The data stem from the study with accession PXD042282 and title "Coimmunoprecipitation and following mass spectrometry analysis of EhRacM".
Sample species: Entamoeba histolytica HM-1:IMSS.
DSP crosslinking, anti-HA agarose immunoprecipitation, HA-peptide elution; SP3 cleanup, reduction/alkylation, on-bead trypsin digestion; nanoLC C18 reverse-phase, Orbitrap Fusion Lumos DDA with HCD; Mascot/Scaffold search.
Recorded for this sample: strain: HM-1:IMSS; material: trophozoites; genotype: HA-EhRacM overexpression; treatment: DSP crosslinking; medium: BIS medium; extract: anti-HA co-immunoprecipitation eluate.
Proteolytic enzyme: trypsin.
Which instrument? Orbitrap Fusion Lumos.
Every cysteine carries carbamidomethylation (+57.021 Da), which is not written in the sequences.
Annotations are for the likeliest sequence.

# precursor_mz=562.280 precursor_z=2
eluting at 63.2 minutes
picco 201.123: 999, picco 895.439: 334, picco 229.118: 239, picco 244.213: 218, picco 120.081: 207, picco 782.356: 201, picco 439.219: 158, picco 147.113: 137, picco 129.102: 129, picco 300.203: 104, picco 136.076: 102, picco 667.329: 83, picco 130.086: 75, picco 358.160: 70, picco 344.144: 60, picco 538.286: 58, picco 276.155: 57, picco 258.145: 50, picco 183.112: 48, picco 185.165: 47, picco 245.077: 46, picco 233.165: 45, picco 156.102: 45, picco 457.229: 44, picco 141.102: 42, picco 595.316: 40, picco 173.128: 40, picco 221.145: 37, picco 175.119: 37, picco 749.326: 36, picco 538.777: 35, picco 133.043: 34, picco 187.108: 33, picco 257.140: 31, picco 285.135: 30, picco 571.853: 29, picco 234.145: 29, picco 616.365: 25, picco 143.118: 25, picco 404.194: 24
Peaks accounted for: 129.102: y1-H2O; 130.086: y1-NH3; 136.076: immonium Y; 147.113: y1; 201.123: a2; 229.118: b2; 245.077: DE internal; 258.145: y2-H2O; 276.155: y2; 344.144: DEV internal; 358.160: LDE internal; 439.219: y3; 457.229: b4; 538.286: y4; 667.329: y5; 782.356: y6; 895.439: y7
Interpretation: DILDEVYEK
Certainty: very strong
Mods: none
Molecular formula: C50H78N10O19
Share of listed intensity explained: 70%
Bonds covered: 7 of 8
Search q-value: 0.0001
Protein match: TPR repeat protein (EHI_023300, C4LUP1)
Protein positions: 113-121
Neutral mass: 1122.545 Da